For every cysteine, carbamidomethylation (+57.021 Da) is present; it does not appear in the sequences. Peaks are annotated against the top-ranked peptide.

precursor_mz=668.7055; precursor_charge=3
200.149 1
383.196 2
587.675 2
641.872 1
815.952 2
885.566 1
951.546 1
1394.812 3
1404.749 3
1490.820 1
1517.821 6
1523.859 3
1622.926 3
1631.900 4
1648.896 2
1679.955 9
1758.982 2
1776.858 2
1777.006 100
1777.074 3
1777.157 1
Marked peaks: 1777.006 [y_15], 1679.955 [y_14], 1517.821 [b_13], 1523.859 [y_12], 1622.926 [y_13], 1394.812 [y_11], 383.196 [PGVE internal], 1758.982 [y_15-18], 885.566 [y_7]
Best candidate: NLPGVELCHVERLNLLK
Probability correct: 0.90
Not ruled out: nothing close
PTMs: only the fixed ones; Elemental formula: C88H150N26O25S; Explained intensity: 85%; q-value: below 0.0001

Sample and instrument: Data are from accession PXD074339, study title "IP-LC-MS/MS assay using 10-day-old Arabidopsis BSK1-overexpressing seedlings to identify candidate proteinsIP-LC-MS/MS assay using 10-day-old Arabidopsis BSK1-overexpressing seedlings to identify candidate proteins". Source species: Arabidopsis thaliana. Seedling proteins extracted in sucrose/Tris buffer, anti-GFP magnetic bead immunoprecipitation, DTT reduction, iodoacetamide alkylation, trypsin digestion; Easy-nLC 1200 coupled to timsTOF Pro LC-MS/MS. Recorded for this sample: material: seedlings; time: 10 days; extract: anti-GFP immunoprecipitation. Proteolysis: trypsin. Mass spectrometer timsTOF Pro, fragmentation CID.